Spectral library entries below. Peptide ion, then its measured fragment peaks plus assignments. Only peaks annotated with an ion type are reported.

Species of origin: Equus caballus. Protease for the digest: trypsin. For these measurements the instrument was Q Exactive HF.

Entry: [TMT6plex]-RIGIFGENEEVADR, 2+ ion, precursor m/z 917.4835
112.087[915] R-NH3 immonium
158.092[1212] y1-NH3
175.119[9999] y1
230.170[4253] whole tag
273.119[804] y2-NH3
290.146[478] y2
344.156[742] y3-NH3
361.183[554] y3
386.271[1826] b1
460.251[1880] y4
539.350[1017] b3-NH3
558.822[478] b8++
589.293[1241] y5
623.343[1278] b9++
652.434[1134] b4-NH3
687.864[2536] b10++
737.398[560] b11++
799.502[611] b5-NH3
830.428[1005] b13++
832.377[970] y7
908.479[883] precursor-H2O++
908.974[4397] precursor-NH3++
974.598[430] a7
985.568[455] b7-NH3
1002.592[646] b7
1018.443[619] y9
1165.511[648] y10
1217.685[712] a9
1245.679[524] b9
1335.617[995] y12
1346.725[654] a10
1374.721[882] b10
1448.701[1228] y13
1659.851[2209] b13
Estimated probability: 0.99

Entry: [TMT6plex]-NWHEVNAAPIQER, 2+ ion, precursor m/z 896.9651
110.072[1443] H immonium
112.087[801] R-NH3 immonium
158.092[1718] y1-NH3
175.119[6353] y1
183.149[1683] int(PI-CO)
211.144[870] int(PI)
230.170[8674] whole tag
240.134[698] int(AAP)
258.108[1120] int(QE)
267.108[1032] int(HE)
316.218[2382] a1
324.145[1106] int(WH)
339.202[2088] int(PIQ)
344.212[9999] b1
366.177[760] int(HEV)
415.192[953] y3-NH3
468.244[969] int(PIQE)
496.251[1067] b6-H2O++
502.297[4405] a2
505.256[2326] b6++
530.292[4033] b2
540.775[1631] b7++
576.293[1116] b8++
625.330[1588] y5-NH3
639.356[1954] a3
642.356[3288] y5
667.351[2992] b3
713.393[1587] y6
768.398[951] a4
784.431[1326] y7
796.393[3859] b4
888.456[916] precursor-NH3++
997.542[3457] y9
1009.504[1634] b6
1080.542[1795] b7
1126.584[3350] y10
1151.578[1291] b8
1263.643[2685] y11
1449.723[1369] y12
Estimated probability: 0.99

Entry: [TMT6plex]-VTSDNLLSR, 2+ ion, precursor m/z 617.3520
112.087[765] R-NH3 immonium
157.108[277] y1-H2O
158.092[1477] y1-NH3
175.119[4565] y1
200.139[323] int(NL-CO)
201.123[302] int(LS)
228.134[484] int(NL)
230.170[9999] whole tag
245.124[1004] y2-NH3
262.151[646] y2
301.243[2013] a1
329.238[1794] b1
341.218[292] int(NLL)
358.208[593] y3-NH3
375.235[486] y3
418.157[383] int(TSDN)
430.286[617] b2
488.317[451] y4
517.319[429] b3
585.334[444] y5-NH3
602.361[4340] y5
608.349[396] precursor-H2O++
608.850[404] precursor-H2O++ M+1
632.345[3028] b4
717.388[322] y6
718.392[359] a5
746.387[4969] b5
804.419[418] y7
831.477[907] a6
859.471[2157] b6
905.468[1849] y8
972.556[475] b7
Estimated probability: 0.99

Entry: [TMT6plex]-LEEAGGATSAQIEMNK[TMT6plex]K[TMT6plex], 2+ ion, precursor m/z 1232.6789
230.170[9999] whole tag
315.259[1885] a1
343.254[2761] b1
376.275[1753] y1
444.301[1153] a2
472.296[3894] b2
573.344[1715] a3
601.339[5004] b3
644.381[716] a4
672.376[2444] b4
729.398[1516] b5
733.533[1684] y2
786.419[2230] b6
829.462[820] a7
830.550[240] y3-NH3
847.577[1601] y3
857.456[1918] b7
932.520[418] y14++
940.495[330] b8-H2O
958.504[942] b8
978.617[2210] y4
1017.541[236] a9
1027.525[454] b9-H2O
1045.053[236] b16++
1045.539[948] b9
1089.650[244] y5-H2O
1098.564[357] b10-H2O
1107.659[1881] y5
1116.573[613] b10
1216.633[280] a11
1220.744[1127] y6
1223.682[803] precursor-H2O++
1224.181[1420] precursor-NH3++
1244.631[1160] b11
1348.806[661] y7
1357.716[587] b12
1419.839[680] y8
1486.759[613] b13
1506.875[767] y9
1607.921[645] y10
1678.958[248] y11
1735.979[353] y12
1792.999[856] y13
1864.035[554] y14
1993.085[337] y15
2122.125[339] y16
Estimated probability: 0.99

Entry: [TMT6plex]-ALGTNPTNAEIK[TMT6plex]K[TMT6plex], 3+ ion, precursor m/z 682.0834
171.112[732] int(LG)
230.170[9999] whole tag
273.212[2496] a1
295.139[541] int(TNP-H2O)
301.207[5277] b1
313.150[540] int(TNP)
376.275[2924] y1
386.296[743] a2
414.291[2308] b2
423.812[1600] y3++
471.313[1787] b3
488.334[674] y4++
523.852[745] y5++
544.365[646] a4
554.350[404] b4-H2O
572.360[2126] b4
580.874[723] y6++
631.398[410] y7++
658.409[948] a5
668.391[538] b5-H2O
671.416[452] y8-NH3++
676.079[676] precursor-H2O+++
676.409[1088] precursor-NH3+++
679.924[2901] y8++
686.403[6553] b5
733.533[1712] y2
736.947[505] y9++
815.978[665] y11++
816.480[742] y11++ M+1
846.617[1036] y3
872.521[854] y12++
975.660[1024] y4
998.545[564] b8
1046.697[947] y5
1160.742[907] y6
1198.625[596] b10
1358.841[1010] y8
Estimated probability: 0.99